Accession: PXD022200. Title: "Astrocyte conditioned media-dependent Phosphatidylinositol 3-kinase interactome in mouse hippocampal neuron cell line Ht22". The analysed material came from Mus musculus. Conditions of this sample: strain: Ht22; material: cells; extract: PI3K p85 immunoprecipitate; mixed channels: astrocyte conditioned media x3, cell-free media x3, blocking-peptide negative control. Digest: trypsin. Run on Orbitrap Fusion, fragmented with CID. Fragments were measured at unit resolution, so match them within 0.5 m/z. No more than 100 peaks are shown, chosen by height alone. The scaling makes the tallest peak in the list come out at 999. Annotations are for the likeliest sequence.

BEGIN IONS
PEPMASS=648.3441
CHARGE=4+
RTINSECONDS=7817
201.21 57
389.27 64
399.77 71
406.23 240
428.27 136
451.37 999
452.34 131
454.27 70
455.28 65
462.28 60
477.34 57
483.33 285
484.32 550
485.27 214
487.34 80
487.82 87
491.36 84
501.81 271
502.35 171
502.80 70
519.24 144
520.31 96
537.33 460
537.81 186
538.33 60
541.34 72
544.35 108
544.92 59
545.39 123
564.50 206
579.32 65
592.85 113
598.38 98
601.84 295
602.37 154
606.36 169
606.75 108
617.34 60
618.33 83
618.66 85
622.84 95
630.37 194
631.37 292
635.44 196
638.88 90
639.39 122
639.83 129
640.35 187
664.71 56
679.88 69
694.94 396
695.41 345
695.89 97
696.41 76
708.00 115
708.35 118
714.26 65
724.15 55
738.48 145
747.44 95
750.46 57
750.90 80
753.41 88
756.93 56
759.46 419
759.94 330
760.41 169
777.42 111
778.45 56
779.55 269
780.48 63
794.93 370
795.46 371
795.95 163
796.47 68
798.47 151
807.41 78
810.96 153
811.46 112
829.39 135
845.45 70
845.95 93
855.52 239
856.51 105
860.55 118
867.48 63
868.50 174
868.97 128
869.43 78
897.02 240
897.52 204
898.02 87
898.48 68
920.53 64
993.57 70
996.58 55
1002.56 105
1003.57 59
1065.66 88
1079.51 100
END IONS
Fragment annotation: 451.37 = y1; 564.50 = y2; 738.48 = y4; 694.94 = y9++; 759.46 = y10++; 794.93 = y11++; 868.50 = y12++; 897.02 = y13++; 406.23 = b1; 477.34 = b2; 635.44 = b4; 798.47 = b5; 855.52 = b6; 1002.56 = b7; 537.33 = b8++; 601.84 = b9++; 845.45 = b13++; 996.58 = y6-H2O; 750.46 = y10-H2O++; 617.34 = b4-H2O; 452.34 = y1 13C; 856.51 = b6 13C; 1003.57 = b7 13C
Best match: [iTRAQ8plex]-TATGYGFAEPYNLYSSLK[iTRAQ8plex]
Estimated confidence: confident, 99%
Theoretical neutral mass: 2589.3576 Da
Error: -4.0 ppm
Intensity explained: 35%
Cleavages seen: 12 of 17
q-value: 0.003
Protein: Phosphatidylinositol 3-kinase regulatory subunit alpha (Pik3r1, P26450)
Residues: 675-692
Protein's organism: Mus musculus
Neutral mass: 2589.347 Da